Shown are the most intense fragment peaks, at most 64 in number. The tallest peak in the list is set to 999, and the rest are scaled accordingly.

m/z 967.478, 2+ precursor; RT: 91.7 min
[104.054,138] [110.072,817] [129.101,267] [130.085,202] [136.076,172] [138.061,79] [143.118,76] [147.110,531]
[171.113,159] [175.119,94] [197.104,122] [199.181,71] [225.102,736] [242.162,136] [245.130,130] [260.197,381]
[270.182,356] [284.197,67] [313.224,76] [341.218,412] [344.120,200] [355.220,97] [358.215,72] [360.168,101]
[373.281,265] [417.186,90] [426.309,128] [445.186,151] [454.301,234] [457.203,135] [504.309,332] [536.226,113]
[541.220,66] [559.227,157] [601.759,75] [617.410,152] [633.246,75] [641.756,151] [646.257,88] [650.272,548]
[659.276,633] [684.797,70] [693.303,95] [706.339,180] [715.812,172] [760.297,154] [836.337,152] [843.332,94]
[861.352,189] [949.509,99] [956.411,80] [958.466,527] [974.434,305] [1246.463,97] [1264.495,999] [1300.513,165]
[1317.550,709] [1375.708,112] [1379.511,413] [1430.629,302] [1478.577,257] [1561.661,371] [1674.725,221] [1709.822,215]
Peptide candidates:
1) HSGYNSNTLNNDIMLIK: 99%
Modified residues: none | Chemical formula: C82H132N24O28S | Theoretical neutral mass: 1932.9364 Da | Intensity explained: 66% | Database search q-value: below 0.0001 | Precursor neutral mass: 1932.941 Da | Order not shown by the fragments: H1-S2, G3-Y4
Fragment matches:
[104.054,138][immonium M] [110.072,817][immonium H] [129.101,267][y1-H2O] [130.085,202][y1-NH3] [136.076,172][immonium Y] [138.061,79][unassigned] [143.118,76][unassigned] [147.110,531][y1]
[171.113,159][unassigned] [175.119,94][unassigned] [197.104,122][a2] [199.181,71][unassigned] [225.102,736][b2] [242.162,136][unassigned] [245.130,130][internal IM] [260.197,381][y2]
[270.182,356][unassigned] [284.197,67][unassigned] [313.224,76][unassigned] [341.218,412][unassigned] [344.120,200][internal NND] [355.220,97][unassigned] [358.215,72][internal IML] [360.168,101][unassigned]
[373.281,265][y3] [417.186,90][a4] [426.309,128][unassigned] [445.186,151][b4] [454.301,234][unassigned] [457.203,135][internal LNND] [504.309,332][unassigned] [536.226,113][b10-NH3²⁺]
[541.220,66][b5-H2O] [559.227,157][b5] [601.759,75][b11²⁺] [617.410,152][y5] [633.246,75][unassigned] [641.756,151][unassigned] [646.257,88][b6] [650.272,548][b12-H2O²⁺]
[659.276,633][b12²⁺] [684.797,70][unassigned] [693.303,95][unassigned] [706.339,180][unassigned] [715.812,172][b13²⁺] [760.297,154][b7] [836.337,152][unassigned] [843.332,94][b8-H2O]
[861.352,189][b8] [949.509,99][unassigned] [956.411,80][b9-H2O] [958.466,527][precursor-H2O²⁺] [974.434,305][b9] [1246.463,97][unassigned] [1264.495,999][unassigned] [1300.513,165][b12-NH3]
[1317.550,709][b12] [1375.708,112][y12] [1379.511,413][unassigned] [1430.629,302][b13] [1478.577,257][unassigned] [1561.661,371][b14] [1674.725,221][b15] [1709.822,215][y15]

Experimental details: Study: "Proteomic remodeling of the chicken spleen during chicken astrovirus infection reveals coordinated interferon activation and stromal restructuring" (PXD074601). The sample originates from Gallus gallus. The sample: strain: specific-pathogen-free White Leghorn; material: spleen; time: 4 days post-infection. Enzyme: trypsin. The measurements were made on Q Exactive.